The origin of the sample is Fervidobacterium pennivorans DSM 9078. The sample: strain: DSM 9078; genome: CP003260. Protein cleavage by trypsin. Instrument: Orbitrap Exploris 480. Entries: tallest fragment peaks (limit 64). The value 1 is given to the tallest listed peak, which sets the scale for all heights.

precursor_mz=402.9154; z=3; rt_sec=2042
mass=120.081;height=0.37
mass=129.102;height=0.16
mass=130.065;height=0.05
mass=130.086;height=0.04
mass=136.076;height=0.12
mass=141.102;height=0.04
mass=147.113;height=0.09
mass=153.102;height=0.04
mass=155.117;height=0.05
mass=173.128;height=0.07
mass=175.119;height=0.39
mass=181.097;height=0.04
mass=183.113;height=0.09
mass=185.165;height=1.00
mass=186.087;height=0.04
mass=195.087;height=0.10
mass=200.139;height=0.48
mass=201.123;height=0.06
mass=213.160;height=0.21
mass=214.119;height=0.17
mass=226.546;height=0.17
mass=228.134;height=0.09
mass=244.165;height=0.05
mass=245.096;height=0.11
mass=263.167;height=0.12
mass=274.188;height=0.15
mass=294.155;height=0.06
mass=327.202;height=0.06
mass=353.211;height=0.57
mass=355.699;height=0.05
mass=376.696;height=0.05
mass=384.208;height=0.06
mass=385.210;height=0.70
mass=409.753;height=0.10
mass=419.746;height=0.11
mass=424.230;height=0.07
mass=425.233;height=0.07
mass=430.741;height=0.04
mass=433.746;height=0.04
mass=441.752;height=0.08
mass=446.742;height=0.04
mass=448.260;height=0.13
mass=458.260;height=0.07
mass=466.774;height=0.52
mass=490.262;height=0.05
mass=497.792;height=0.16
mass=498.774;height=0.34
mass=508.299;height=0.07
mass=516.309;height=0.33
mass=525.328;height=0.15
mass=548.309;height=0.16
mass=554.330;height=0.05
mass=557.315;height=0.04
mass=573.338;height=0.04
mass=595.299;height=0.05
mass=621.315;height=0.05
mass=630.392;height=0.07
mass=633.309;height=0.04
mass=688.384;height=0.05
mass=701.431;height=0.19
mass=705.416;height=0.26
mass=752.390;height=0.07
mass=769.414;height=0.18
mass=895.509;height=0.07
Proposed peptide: VIVGHADIVRK
Reliability: 0.98
Close rivals: none
PTMs: none | Precursor error: -0.1 ppm | Matched intensity: 25% | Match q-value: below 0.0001 | Organism: Fervidobacterium pennivorans | Measured neutral mass: 1205.724 Da
Explained peaks: 129.102 y1-H2O, 130.086 y1-NH3, 147.113 y1, 185.165 a2, 213.160 b2, 294.155 int(VGH), 419.746 y7++, 448.260 y8++, 497.792 y9++, 554.330 y10++, 630.392 y5, 701.431 y6, 895.509 y8